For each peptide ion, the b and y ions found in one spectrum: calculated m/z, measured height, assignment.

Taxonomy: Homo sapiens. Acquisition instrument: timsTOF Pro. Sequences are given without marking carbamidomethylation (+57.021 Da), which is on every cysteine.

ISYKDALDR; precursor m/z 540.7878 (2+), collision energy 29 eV
403.230|0.219 "y3"
474.267|0.271 "y4"
589.294|0.656 "y5"
607.309|0.198 "b5"
678.346|0.286 "b6"
717.389|1.000 "y6"
880.452|0.214 "y7"
906.457|0.120 "b8"
967.484|0.266 "y8"

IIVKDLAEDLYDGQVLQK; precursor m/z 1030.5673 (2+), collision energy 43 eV
388.255|0.182 "y3"
454.339|0.436 "b4"
569.366|0.436 "b5"
672.404|1.000 "y6"
753.487|0.891 "b7"
787.431|0.473 "y7"
950.494|0.200 "y8"
997.556|0.400 "b9"
1063.578|0.436 "y9"
1110.641|0.600 "b10"
1178.605|0.636 "y10"
1307.648|0.418 "y11"
1378.685|0.655 "y12"
1388.731|0.382 "b12"

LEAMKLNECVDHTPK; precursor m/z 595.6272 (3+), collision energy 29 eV
243.134|0.961 "b2"
345.213|0.321 "y3"
428.703|0.590 "y7++"
445.212|0.436 "b4"
482.272|0.846 "y4"
550.245|0.526 "y9++"
597.299|0.551 "y5"
670.835|0.603 "y11++"
696.367|0.615 "y6"
720.834|0.500 "b12++"
736.355|0.628 "y12++"
771.874|0.603 "y13++"
800.433|0.461 "b7"
819.884|1.000 "b14++"
836.395|0.654 "y14++"
856.398|0.269 "y7"
1099.484|0.269 "y9"
1212.568|0.282 "y10"

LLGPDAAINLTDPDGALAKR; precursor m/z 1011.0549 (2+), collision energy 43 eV
615.394|0.790 "y6"
638.351|0.500 "b7"
751.435|0.263 "b8"
827.473|0.737 "y8"
865.478|0.263 "b9"
942.500|0.513 "y9"
978.562|0.750 "b10"
1156.632|0.237 "y11"
1194.636|0.145 "b12"
1270.675|1.000 "y12"
1406.716|0.619 "b14"

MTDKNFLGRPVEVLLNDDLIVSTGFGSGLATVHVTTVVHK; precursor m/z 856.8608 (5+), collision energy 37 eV
284.172|0.281 "y2"
383.240|0.348 "y3"
583.356|0.146 "y5"
596.346|0.371 "y11++"
630.332|0.820 "b11++"
684.404|0.101 "y6"
724.915|0.348 "y14++"
753.425|0.101 "y15++"
783.472|0.416 "y7"
800.929|0.820 "b14++"
826.960|0.686 "y16++"
855.470|0.596 "y17++"
905.994|0.910 "y18++"
914.493|0.449 "b16++"
920.531|0.618 "y8"
949.510|1.000 "y19++"
999.044|0.686 "y20++"
1029.520|0.382 "b18++"
1055.586|0.528 "y21++"
1086.062|0.910 "b19++"
1142.604|0.202 "b20++"
1191.684|0.596 "y11"
1340.719|0.101 "y26++"
1388.699|0.101 "b12"
1416.734|0.124 "b26++"

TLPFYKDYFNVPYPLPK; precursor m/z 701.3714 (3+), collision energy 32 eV
244.166|0.123 "y2"
357.713|0.753 "y6++"
407.247|0.876 "y7++"
454.302|0.506 "y4"
459.260|0.395 "b4"
588.292|0.494 "b9++"
617.366|0.667 "y5"
619.334|0.926 "y10++"
622.324|0.432 "b5"
714.419|0.679 "y6"
822.427|1.000 "y13++"
865.445|0.469 "b7"
895.961|0.519 "y14++"
927.530|0.568 "y8"
944.488|0.876 "y15++"
1028.509|0.111 "b8"
1175.577|0.395 "b9"
1237.662|0.568 "y10"
1352.688|0.123 "y11"
1643.847|0.284 "y13"

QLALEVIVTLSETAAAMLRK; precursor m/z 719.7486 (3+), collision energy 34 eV
313.187|0.500 "b3"
416.298|0.561 "y3"
426.271|0.245 "b4"
539.290|0.531 "y10++"
547.338|0.316 "y4"
555.314|0.469 "b5"
595.832|0.418 "y11++"
618.376|0.714 "y5"
689.413|0.500 "y6"
695.890|0.602 "y13++"
752.432|0.521 "y14++"
760.450|0.102 "y7"
801.966|1.000 "y15++"
866.487|0.459 "y16++"
866.535|0.296 "b8"
923.029|0.377 "y17++"
958.548|0.449 "y18++"
990.540|0.235 "y9"
1077.572|0.408 "y10"
1190.656|0.439 "y11"
1291.704|0.214 "y12"
1390.772|0.694 "y13"
1503.856|0.184 "y14"
1602.925|0.122 "y15"

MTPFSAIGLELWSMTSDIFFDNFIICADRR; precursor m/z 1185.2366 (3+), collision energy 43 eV
477.217|0.387 "b4"
517.284|0.438 "y4"
564.249|1.000 "b5"
582.801|0.513 "y9++"
635.286|0.275 "b6"
677.315|0.262 "y5"
748.370|0.650 "b7"
787.383|0.450 "y12++"
790.399|0.288 "y6"
805.391|0.275 "b8"
918.475|0.300 "b9"
1047.518|0.125 "b10"
1104.514|0.137 "y18++"
1197.554|0.150 "y19++"
1254.096|0.500 "y20++"
1318.617|0.112 "y21++"
1346.681|0.625 "b12"
1375.159|0.575 "y22++"
1403.670|0.112 "y23++"
1433.713|0.638 "b13"
1460.212|0.462 "y24++"
1495.731|0.525 "y25++"
1539.247|0.413 "y26++"
1661.307|0.788 "y28++"

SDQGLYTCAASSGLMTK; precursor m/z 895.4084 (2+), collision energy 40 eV
379.201|1.000 "y3"
388.146|0.612 "b4"
492.285|0.965 "y4"
501.230|0.882 "b5"
549.307|0.670 "y5"
636.339|0.106 "y6"
664.294|0.988 "b6"
723.371|0.612 "y7"
765.341|0.365 "b7"
794.408|0.271 "y8"
865.445|0.318 "y9"
996.409|0.365 "b9"
1025.475|0.600 "y10"
1067.446|0.106 "b10"
1126.523|0.565 "y11"
1241.510|0.294 "b12"
1289.586|0.718 "y12"
1402.671|0.106 "y13"
1411.616|0.235 "b14"
1459.692|0.341 "y14"

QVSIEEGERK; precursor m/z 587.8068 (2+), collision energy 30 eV
315.166|0.155 "b3"
489.278|0.831 "y4"
618.321|0.127 "y5"
747.363|0.916 "y6"
860.447|1.000 "y7"
947.479|0.591 "y8"
1028.501|0.437 "b9"
1046.548|0.127 "y9"

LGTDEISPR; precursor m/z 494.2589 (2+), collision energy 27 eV
272.172|0.626 "y2"
359.204|0.869 "y3"
387.187|0.252 "b4"
472.288|0.832 "y4"
516.230|0.533 "b5"
601.330|1.000 "y5"
716.346|0.729 "b7"
716.357|0.421 "y6"
817.405|0.561 "y7"
874.427|0.869 "y8"

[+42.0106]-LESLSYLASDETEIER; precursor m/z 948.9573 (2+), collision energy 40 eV
372.177|0.896 "b3"
735.356|0.708 "b6"
848.440|0.458 "b7"
919.477|0.979 "b8"
1049.475|0.438 "y9"
1162.559|1.000 "y10"

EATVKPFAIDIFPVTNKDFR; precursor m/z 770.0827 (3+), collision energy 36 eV
302.135|0.417 "b3"
322.187|0.379 "y2"
401.203|0.320 "b4"
437.214|0.243 "y3"
440.238|0.350 "y7++"
488.764|0.903 "y8++"
529.298|0.194 "b5"
536.787|0.495 "b10++"
562.298|0.913 "y9++"
565.309|0.437 "y4"
593.329|0.447 "b11++"
618.840|0.515 "y10++"
626.351|0.592 "b6"
666.864|0.320 "b12++"
676.354|0.437 "y11++"
679.352|0.223 "y5"
715.390|0.543 "b13++"
773.419|0.398 "b7"
780.400|0.427 "y6"
844.456|0.087 "b8"
879.468|0.631 "y7"
954.523|0.815 "y16++"
976.521|1.000 "y8"
994.030|0.398 "b18++"
1054.581|0.311 "y18++"
1067.565|0.214 "b19++"
1072.567|0.340 "b10"
1123.589|0.194 "y9"
1185.651|0.107 "b11"
1332.720|0.087 "b12"

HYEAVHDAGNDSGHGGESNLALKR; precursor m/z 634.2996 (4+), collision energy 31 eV
301.130|0.217 "b2"
303.214|0.425 "y2"
369.172|0.226 "b6++"
416.298|0.255 "y3"
426.685|1.000 "b7++"
462.204|0.500 "b8++"
487.335|0.104 "y4"
490.715|0.349 "b9++"
501.209|0.434 "b4"
522.793|0.311 "y10++"
591.323|0.613 "y11++"
600.278|0.321 "b5"
600.419|0.292 "y5"
605.250|0.443 "b11++"
663.350|0.840 "y13++"
677.276|0.509 "b13++"
714.462|0.226 "y6"
737.337|0.547 "b6"
777.885|0.481 "y15++"
801.494|0.208 "y7"
806.395|0.538 "y16++"
841.914|0.462 "y17++"
899.427|0.462 "y18++"
967.957|0.198 "y19++"
987.558|0.236 "y9"
1044.580|0.094 "y10"
1325.692|0.179 "y13"